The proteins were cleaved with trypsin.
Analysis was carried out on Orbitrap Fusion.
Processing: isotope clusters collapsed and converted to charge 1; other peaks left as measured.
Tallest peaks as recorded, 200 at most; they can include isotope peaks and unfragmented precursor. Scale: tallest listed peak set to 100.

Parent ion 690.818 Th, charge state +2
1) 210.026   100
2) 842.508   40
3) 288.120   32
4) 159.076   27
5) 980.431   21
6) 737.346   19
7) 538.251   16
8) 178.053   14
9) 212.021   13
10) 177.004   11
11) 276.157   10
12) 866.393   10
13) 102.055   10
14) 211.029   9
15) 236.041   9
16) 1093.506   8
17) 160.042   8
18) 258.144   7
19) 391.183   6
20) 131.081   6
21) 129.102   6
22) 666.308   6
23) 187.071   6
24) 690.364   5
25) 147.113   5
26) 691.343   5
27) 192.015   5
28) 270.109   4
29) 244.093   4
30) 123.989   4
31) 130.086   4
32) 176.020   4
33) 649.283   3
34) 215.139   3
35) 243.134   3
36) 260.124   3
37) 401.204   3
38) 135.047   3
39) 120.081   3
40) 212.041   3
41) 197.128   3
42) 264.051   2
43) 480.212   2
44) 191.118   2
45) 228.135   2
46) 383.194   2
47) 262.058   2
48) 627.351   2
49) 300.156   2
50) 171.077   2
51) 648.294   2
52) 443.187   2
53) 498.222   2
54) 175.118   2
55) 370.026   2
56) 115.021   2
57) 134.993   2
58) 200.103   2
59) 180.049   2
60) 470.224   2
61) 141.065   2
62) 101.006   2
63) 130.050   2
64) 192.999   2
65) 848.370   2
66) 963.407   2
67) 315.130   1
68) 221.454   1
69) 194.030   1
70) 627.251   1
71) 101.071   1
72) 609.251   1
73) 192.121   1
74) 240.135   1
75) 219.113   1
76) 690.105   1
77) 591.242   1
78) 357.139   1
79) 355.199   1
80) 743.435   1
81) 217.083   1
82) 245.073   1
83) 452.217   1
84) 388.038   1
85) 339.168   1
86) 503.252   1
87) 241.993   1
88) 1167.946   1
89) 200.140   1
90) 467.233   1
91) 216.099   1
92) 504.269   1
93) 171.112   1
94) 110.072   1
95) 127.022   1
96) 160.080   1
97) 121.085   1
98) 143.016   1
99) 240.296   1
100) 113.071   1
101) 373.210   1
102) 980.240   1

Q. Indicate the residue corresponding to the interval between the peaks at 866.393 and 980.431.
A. It works out to 114.038, which fits asparagine (N) (residue mass 114.043).

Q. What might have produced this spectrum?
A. TGELNEAQFDEK - 99%

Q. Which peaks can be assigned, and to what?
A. 147.11 is y1; 276.16 is y2; 391.18 is y3; 538.25 is y4; 666.31 is y5; 737.35 is y6; 866.39 is y7; 980.43 is y8; 1093.51 is y9; 159.08 is b2; 288.12 is b3; 401.20 is b4; 129.10 is y1-H2O; 130.09 is y1-NH3; 258.14 is y2-H2O; 648.29 is y5-H2O; 649.28 is y5-NH3; 848.37 is y7-H2O; 963.41 is y8-NH3; 141.07 is b2-H2O; 270.11 is b3-H2O; 383.19 is b4-H2O; 498.22 is b5-NH3; 131.08 is a2; 260.12 is a3; 373.21 is a4; 187.07 is int. GE; 200.10 is int. AQ; 200.14 is int. LN-CO; 215.14 is int. EL-CO; 216.10 is int. NE-CO; 228.14 is int. LN; 243.13 is int. EL; 244.09 is int. NE; 300.16 is int. GEL; 315.13 is int. NEA; 443.19 is int. NEAQ; 101.07 is immonium Q; 102.06 is immonium E; 120.08 is immonium F; 121.09 is immonium F M+1; 160.08 is b2 M+1

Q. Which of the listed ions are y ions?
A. y1, y2, y3, y4, y5, y6, y7, y8 and y9.

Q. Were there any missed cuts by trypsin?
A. Zero.